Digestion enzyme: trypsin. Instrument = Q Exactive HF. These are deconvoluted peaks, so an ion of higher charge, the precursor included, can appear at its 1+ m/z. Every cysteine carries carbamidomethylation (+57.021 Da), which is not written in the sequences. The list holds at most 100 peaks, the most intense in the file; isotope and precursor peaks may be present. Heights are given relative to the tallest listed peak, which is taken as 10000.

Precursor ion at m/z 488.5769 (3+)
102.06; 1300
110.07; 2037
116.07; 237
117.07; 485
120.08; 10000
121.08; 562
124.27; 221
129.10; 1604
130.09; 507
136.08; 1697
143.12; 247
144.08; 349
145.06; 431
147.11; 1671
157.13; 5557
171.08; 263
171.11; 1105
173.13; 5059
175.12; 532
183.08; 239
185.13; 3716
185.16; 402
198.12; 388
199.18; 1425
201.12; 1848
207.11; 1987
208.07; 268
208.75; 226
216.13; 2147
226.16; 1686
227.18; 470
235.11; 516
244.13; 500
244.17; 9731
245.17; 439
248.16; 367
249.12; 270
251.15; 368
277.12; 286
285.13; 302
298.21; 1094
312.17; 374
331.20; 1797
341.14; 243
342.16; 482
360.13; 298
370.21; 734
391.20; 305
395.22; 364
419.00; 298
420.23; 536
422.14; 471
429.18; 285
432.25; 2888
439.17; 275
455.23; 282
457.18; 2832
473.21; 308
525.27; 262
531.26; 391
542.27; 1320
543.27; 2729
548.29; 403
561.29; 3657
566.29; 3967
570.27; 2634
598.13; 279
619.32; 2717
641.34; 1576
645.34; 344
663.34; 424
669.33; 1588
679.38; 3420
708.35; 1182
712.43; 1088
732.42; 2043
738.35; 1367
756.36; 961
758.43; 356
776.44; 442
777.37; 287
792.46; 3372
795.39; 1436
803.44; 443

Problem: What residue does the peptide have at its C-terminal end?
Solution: Lysine (K)

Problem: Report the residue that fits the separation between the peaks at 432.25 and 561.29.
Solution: Spacing 129.04 -> glutamate (E), residue mass 129.04.

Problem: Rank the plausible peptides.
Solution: DGFHLVSFETSPK, 99%

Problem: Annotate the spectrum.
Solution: 102.06 = imm(E), 110.07 = imm(H), 120.08 = imm(F), 121.08 = imm(F) 13C, 129.10 = y1-H2O, 130.09 = y1-NH3, 145.06 = a2, 147.11 = y1, 207.11 = int SF-CO, 226.16 = y2-H2O, 235.11 = int SF, 244.17 = y2, 245.17 = y2 13C, 249.12 = int FE-CO, 251.15 = int HL, 277.12 = int FE, 285.13 = int FH, 331.20 = y3, 342.16 = int GFH, 429.18 = a4, 432.25 = y4, 439.17 = b4-H2O, 457.18 = b4, 542.27 = a5, 543.27 = y5-H2O, 561.29 = y5, 570.27 = b5, 641.34 = a6, 669.33 = b6, 708.35 = y6, 738.35 = b7-H2O, 756.36 = b7, 777.37 = y7-H2O, 795.39 = y7

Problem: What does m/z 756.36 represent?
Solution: The ion b7 accounts for m/z 756.36: the first 7 residues (DGFHLVS), charge 1+.